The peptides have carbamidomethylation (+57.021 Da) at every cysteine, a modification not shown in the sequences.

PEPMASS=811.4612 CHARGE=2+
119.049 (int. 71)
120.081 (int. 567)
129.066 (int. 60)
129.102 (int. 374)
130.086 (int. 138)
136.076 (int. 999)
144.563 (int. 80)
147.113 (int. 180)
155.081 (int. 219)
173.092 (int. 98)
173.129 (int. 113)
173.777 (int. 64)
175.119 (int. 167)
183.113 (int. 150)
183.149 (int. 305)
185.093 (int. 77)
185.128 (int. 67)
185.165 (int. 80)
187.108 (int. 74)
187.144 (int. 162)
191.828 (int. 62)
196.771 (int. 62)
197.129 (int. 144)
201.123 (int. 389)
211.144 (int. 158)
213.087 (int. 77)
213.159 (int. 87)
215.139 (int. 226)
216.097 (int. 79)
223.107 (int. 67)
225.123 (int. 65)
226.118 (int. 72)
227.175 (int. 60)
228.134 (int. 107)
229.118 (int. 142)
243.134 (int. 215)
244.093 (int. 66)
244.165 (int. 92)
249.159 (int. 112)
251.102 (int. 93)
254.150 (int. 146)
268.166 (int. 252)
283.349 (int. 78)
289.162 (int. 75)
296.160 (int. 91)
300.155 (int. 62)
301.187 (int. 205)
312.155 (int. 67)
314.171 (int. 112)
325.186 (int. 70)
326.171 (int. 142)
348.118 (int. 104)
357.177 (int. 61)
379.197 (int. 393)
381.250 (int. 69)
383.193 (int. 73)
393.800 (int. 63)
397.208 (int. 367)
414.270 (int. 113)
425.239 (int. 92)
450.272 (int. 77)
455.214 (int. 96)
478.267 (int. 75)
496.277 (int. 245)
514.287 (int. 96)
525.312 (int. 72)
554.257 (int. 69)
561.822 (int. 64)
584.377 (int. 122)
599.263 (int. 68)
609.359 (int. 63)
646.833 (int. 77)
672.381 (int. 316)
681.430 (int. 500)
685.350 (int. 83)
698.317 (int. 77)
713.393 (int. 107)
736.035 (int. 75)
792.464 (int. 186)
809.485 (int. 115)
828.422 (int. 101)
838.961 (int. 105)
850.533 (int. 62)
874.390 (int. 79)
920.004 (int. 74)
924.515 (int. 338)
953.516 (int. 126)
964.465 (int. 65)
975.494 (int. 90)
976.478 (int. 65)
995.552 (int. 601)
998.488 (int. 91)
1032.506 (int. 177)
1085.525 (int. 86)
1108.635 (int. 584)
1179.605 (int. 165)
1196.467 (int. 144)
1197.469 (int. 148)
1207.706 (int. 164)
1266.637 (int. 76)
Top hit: ELATVLADQPGLLGPK [high, 99%]
Modified residues: none
Molecular formula: C73H124N18O23
Monoisotopic mass: 1620.9087 Da
Intensity explained: 37%
Bond coverage: 13 of 15
Protein: Nck-associated protein 1 (nckap1, A0A8P4GL97)
Position in protein: 358-373
Measured neutral mass: 1620.908 Da
Order not fixed by the main ion series: E1-L2, G11-L12
Peak labels: 995.552 y10, 1108.635 y11, 681.430 y7, 129.102 y1-H2O, 397.208 b4-H2O, 924.515 y9, 268.166 PGL internal, 496.277 b5-H2O, 215.139 a2, 243.134 b2, 301.187 y3, 792.464 y8-NH3, 147.113 y1, 1207.706 y12, 130.086 y1-NH3, 584.377 y6, 809.485 y8, 414.270 y4, 314.171 b3, 514.287 b5, 244.165 y2, 296.160 b3-H2O, 381.250 PGLL internal, 225.123 b2-H2O, 609.359 b6-H2O, 300.155 LAD internal

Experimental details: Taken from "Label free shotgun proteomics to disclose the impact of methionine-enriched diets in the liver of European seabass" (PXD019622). Species sampled: Dicentrarchus labrax. Protein cleavage by trypsin. For these measurements the instrument was Q Exactive.